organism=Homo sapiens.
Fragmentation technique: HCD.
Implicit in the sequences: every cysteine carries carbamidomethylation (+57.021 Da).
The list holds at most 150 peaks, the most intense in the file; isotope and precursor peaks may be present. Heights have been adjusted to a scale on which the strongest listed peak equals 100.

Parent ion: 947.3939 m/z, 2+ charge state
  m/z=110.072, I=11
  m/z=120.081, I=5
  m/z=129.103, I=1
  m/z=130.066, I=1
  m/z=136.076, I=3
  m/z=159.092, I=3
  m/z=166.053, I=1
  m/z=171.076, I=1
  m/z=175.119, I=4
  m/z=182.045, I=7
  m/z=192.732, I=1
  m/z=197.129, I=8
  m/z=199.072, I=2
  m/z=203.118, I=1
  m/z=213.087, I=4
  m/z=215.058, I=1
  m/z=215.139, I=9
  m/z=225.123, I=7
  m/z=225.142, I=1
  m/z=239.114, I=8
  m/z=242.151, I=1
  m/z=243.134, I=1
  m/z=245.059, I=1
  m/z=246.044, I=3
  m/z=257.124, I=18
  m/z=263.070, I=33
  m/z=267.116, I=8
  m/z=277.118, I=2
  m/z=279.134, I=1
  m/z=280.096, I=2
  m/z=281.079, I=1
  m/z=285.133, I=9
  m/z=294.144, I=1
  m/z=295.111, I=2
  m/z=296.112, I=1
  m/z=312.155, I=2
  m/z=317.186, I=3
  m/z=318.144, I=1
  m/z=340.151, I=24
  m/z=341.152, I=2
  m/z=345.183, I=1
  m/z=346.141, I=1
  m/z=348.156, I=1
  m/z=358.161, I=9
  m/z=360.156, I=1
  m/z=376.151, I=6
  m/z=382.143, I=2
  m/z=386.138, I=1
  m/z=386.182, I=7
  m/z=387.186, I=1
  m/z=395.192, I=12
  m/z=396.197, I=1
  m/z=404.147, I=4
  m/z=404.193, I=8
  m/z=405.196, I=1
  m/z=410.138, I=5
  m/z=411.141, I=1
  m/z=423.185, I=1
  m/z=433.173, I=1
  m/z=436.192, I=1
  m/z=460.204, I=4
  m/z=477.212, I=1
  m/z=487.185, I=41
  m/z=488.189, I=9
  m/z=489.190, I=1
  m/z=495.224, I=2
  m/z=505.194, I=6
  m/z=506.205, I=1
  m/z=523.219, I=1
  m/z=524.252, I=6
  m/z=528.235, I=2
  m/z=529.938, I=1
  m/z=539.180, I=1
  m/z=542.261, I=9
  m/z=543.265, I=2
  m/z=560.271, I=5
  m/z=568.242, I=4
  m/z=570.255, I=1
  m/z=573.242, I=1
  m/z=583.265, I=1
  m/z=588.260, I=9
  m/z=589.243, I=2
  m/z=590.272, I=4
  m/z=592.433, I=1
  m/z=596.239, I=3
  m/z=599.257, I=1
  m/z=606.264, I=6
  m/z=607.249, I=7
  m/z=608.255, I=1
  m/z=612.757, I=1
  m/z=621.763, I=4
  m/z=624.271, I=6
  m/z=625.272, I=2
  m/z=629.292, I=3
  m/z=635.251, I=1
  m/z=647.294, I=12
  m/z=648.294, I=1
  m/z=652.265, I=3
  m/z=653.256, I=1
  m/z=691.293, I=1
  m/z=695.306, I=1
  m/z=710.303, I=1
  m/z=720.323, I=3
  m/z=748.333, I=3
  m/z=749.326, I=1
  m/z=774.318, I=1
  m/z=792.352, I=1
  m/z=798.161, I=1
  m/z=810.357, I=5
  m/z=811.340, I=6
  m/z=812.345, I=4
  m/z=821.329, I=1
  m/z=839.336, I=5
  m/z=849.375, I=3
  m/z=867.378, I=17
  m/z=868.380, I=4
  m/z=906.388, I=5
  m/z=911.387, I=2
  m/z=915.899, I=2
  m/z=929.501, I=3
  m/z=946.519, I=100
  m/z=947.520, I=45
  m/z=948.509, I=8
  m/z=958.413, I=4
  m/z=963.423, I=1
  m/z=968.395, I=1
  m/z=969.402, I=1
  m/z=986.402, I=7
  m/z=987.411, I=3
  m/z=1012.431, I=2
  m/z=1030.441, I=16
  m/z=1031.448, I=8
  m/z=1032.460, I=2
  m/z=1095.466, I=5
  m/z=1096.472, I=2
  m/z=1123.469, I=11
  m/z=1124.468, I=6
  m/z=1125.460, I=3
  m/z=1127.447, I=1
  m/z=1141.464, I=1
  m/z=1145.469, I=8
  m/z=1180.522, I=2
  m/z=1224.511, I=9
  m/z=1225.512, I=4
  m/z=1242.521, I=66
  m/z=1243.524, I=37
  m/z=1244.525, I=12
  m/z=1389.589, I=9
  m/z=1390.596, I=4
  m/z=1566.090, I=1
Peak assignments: 257.12 = y2, 404.19 = y3, 590.27 = y4, 647.29 = y5, 810.36 = y6, 867.38 = y7, 1030.44 = y8, 1145.47 = y9, 573.24 = y9(2+), 1242.52 = y10, 621.76 = y10(2+), 1389.59 = y11, 243.13 = b2, 358.16 = b3, 505.19 = b4, 652.27 = b5, 239.11 = y2-H2O, 386.18 = y3-H2O, 792.35 = y6-H2O, 849.38 = y7-H2O, 1012.43 = y8-H2O, 1224.51 = y10-H2O, 612.76 = y10-H2O(2+), 225.12 = b2-H2O, 340.15 = b3-H2O, 487.19 = b4-H2O, 215.14 = a2, 624.27 = a5, 213.09 = internal PD, 263.07 = internal DM(ox), 267.12 = internal M(ox)F-CO, 285.13 = internal FH, 295.11 = internal M(ox)F, 360.16 = internal FPD, 376.15 = internal LDM(ox), 410.14 = internal DM(ox)F, 433.17 = internal PDYG, 523.22 = internal LDM(ox)F, 528.24 = internal GWFH, 596.24 = internal PDYGY, 653.26 = internal PDYGYG, 110.07 = H immonium, 120.08 = F immonium, 136.08 = Y immonium, 159.09 = W immonium, 296.11 = internal M(ox)F+i, 341.15 = b3-H2O+i, 387.19 = y3-H2O+i, 405.20 = y3+i, 411.14 = internal DM(ox)F+i, 488.19 = b4-H2O+i, 489.19 = b4-H2O+2i, 625.27 = a5+i, 648.29 = y5+i, 868.38 = y7+i, 1031.45 = y8+i, 1225.51 = y10-H2O+i, 1243.52 = y10+i, 1244.53 = y10+2i, 1390.60 = y11+i
Sequence: ELDM(ox)FPDYGYGWFHT, confident
Modifications: oxidation on M4 | Molecular formula: C90H112N18O26S | Mass error: +0.9 ppm | Intensity explained: 56% | Species: Homo sapiens